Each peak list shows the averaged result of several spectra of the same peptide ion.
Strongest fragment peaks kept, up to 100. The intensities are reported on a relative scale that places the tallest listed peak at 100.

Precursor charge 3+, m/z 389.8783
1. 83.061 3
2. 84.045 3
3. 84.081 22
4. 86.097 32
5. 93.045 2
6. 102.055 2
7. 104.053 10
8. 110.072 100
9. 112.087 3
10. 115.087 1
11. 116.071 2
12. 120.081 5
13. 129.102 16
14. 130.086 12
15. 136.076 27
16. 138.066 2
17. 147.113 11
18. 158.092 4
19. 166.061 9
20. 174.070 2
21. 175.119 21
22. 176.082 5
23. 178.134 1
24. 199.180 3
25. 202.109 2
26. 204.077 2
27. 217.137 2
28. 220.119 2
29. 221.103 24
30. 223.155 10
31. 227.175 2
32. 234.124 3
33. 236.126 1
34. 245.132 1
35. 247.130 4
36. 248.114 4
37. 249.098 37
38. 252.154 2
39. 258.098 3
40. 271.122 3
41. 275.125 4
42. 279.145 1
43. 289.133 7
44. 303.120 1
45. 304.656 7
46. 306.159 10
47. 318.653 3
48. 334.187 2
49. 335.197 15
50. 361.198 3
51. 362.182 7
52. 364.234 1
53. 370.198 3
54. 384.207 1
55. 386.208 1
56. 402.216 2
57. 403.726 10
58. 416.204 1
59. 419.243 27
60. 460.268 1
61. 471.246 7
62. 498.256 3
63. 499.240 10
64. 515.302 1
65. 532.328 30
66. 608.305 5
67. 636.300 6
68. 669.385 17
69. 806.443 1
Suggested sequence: Q(pyro)HIHHLIMR
Match probability: 99%
Close rivals: nothing close
Matched intensity: 70%
Protein match: Undecaprenyl-phosphate alpha-N-acetylglucosaminyl 1-phosphate transferase (wecA, P0AC78)
Position in protein: 278-286
Protein's organism: Escherichia coli
Order not shown by the fragments: Q1-H2
Fragment assignments:
ion	m/z
a(1)	84.05
Imm-L/I	86.10
Imm-M	104.05
Imm-H	110.07
Imm-R-NH3	112.09
y(1)-NH3	158.09
y(1)	175.12
int LI-CO	199.18
int IM-CO	217.14
a(2)	221.10
int LI	227.18
int IM	245.13
int HH-CO	247.13
b(2)	249.10
int HH	275.13
y(2)-NH3	289.13
y(2)	306.16
b(5)²⁺	318.65
a(3)	334.19
y(5)²⁺	335.20
b(3)	362.18
int HLI	364.23
precursor-NH3³⁺	384.21
y(3)-NH3	402.22
y(6)²⁺	403.73
y(3)	419.24
y(7)²⁺	460.27
a(4)	471.25
b(4)	499.24
y(4)-NH3	515.30
y(4)	532.33
a(5)	608.31
b(5)	636.30
y(5)	669.39
y(6)	806.44

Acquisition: Material from Escherichia coli was analysed. MS2 fragmentation method: HCD.